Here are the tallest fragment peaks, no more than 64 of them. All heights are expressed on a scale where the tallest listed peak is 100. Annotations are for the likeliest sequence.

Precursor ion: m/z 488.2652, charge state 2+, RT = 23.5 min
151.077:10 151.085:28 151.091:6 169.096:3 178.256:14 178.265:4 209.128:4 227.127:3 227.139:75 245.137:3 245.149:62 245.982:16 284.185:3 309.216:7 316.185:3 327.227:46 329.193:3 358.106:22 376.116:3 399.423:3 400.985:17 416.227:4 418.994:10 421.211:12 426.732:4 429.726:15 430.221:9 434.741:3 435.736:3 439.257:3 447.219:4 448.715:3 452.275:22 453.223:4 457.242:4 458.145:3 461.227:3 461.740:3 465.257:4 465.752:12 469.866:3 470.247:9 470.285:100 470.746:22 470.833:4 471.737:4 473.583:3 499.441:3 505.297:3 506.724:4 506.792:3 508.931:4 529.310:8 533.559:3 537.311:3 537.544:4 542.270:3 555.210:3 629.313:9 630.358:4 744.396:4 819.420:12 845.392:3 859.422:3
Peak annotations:
  429.726 b_8²⁺
  421.211 b_8-NH3²⁺
  529.310 b_5
  447.219 y_4
  630.358 b_6
  416.227 b_4
  744.396 b_7
  329.193 b_3
Matches: {"ATRSITNNV": "fairly high"}
Molecular formula: C39H70N14O15
Calculated mass: 974.5145 Da
Bonds covered: 6 of 8
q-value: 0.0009
Protein: Kinesin-like protein KIF20B (KIF20B, Q96Q89)

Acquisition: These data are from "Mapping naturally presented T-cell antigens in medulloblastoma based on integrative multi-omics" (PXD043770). Taxon: Homo sapiens. Recorded for this sample: material: brain tumor tissue; clinical group: medulloblastoma; extract: HLA class I immunoprecipitation (W6/32). No protease was added before measurement. Mass spectrometer Orbitrap Fusion Lumos, fragmentation CID.